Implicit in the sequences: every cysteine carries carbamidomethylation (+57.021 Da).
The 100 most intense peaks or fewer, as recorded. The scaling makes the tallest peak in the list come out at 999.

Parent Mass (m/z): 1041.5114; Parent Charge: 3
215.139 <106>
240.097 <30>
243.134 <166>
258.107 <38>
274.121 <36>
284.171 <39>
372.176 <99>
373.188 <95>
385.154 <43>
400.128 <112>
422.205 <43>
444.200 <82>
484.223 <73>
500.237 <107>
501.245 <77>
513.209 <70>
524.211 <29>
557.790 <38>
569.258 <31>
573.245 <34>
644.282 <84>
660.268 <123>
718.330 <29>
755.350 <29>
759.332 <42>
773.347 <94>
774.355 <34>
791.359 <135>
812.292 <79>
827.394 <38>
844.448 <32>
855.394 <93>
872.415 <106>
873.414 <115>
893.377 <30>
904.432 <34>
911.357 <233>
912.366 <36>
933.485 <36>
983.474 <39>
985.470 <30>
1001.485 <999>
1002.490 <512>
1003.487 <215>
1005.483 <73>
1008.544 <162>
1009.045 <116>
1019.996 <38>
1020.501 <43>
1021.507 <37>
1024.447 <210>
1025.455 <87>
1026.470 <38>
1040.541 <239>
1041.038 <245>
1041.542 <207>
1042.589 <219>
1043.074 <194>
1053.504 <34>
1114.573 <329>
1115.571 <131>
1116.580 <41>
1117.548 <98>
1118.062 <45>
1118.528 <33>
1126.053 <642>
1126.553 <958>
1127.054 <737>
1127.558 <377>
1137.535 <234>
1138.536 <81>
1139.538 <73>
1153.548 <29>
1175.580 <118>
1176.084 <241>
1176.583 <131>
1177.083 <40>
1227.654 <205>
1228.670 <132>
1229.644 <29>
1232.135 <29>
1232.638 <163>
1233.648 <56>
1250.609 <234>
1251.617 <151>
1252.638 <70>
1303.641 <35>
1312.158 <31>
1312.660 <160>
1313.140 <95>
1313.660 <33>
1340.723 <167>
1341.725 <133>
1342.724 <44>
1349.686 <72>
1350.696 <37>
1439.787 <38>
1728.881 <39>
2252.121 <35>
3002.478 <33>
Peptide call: LEEQCLVPDSSHCQVLLLPLFAECHK
How sure: near certain
Competing matches: nothing close
Chemical formula: C136H216N36O42S3
Calculated monoisotopic mass: 3121.5035 Da
Precursor error: +2.8 ppm
Intensity explained: 64%
Bond coverage: 18 of 25
Source protein: von Willebrand factor (VWF, P04275)
Organism: Homo sapiens
Order not shown by the fragments: L1-E2, P8-D9, S10-Q14, H25-K26
Annotation: a2+ at 215.139 | int EQ-H2O at 240.097 | b2+ at 243.134 | int EQ at 258.107 | int CL at 274.121 | y2+ at 284.171 | b3+ at 372.176 | int CLV at 373.188 | y3+ at 444.200 | b4+ at 500.237 | int QCLV at 501.245 | int PDSSH at 524.211 | y9++ at 557.790 | y4+ at 573.245 | y5+ at 644.282 | b5+ at 660.268 | b6-H2O+ at 755.350 | b6+ at 773.347 | b6+ M+1 at 774.355 | y6+ at 791.359 | b7-NH3+ at 855.394 | b7+ at 872.415 | b7+ M+1 at 873.414 | y7+ at 904.432 | y8-H2O+ at 983.474 | y8+ at 1001.485 | y8+ M+1 at 1002.490 | y8+ M+2 at 1003.487 | y17++ at 1019.996 | y17++ M+1 at 1020.501 | y9+ at 1114.573 | y9+ M+1 at 1115.571 | y9+ M+2 at 1116.580 | y19-NH3++ at 1117.548 | y19++ at 1126.053 | y19++ M+1 at 1126.553 | y19++ M+2 at 1127.054 | y19++ M+3 at 1127.558 | y20++ at 1175.580 | y20++ M+1 at 1176.084 | y20++ M+2 at 1176.583 | y20++ M+3 at 1177.083 | y10+ at 1227.654 | y21++ at 1232.135 | y22-NH3++ at 1303.641 | y22++ at 1312.158 | y11+ at 1340.723 | y11+ M+1 at 1341.725 | y11+ M+2 at 1342.724 | y12+ at 1439.787

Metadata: Sample source (organism): Homo sapiens. Conditions of this sample: material: peripheral blood mononuclear cell nuclear extract; treatment: none (nuclear proteome); extract: nuclear extract, FASP digest; method: label-free, SAX fractionation; fraction: SAX pH 4. Fragmentation technique: HCD.